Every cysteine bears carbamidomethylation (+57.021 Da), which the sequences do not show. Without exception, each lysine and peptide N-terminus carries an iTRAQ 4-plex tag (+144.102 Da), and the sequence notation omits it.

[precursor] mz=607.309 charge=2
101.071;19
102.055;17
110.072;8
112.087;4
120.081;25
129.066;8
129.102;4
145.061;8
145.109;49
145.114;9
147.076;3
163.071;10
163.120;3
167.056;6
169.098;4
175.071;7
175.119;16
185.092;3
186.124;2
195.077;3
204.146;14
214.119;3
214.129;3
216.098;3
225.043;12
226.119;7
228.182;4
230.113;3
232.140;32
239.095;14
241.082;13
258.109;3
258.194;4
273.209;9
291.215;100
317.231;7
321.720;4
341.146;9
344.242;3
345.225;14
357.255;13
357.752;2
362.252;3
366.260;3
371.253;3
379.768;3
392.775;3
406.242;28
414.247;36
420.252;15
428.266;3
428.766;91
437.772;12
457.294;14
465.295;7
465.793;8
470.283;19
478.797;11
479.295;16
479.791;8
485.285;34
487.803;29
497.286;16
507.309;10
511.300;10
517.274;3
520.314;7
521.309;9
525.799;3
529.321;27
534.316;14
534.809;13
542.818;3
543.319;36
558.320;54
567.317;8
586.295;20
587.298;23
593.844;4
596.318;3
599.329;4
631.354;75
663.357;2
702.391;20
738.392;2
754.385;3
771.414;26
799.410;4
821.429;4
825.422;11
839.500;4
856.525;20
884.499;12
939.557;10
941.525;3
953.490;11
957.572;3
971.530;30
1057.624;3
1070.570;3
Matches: {"SLS(+79.97)APQDK": "99%"}
Modified residues: phosphorylation on S3; Elemental formula: C43[13C]6H85N12[15N]2O19P; Calculated monoisotopic mass: 1212.5995 Da; Explained intensity: 40%; Bond coverage: 6 of 7; Neutral mass: 1212.603 Da; Stretches of unproven order: P5-Q6
Explained peaks:
291.215: y1
406.242: y2
631.354: y4
702.391: y5
232.140: b1
345.225: b2
517.274: y3-NH3
771.414: y6-H3PO4
884.499: y7-H3PO4
414.247: b3-H3PO4
485.285: b4-H3PO4
825.422: b7-H3PO4
204.146: a1
317.231: a2
558.320: precursor-H3PO4^2
341.146: int. PQD
101.071: Q immonium
145.109: tag ion

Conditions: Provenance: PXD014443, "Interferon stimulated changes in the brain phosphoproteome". The sample is from Mus musculus. Sample conditions: material: primary astrocytes; extract: singly phosphorylated peptides; fraction: 2. Cleavage enzyme: trypsin. The data come from Q Exactive.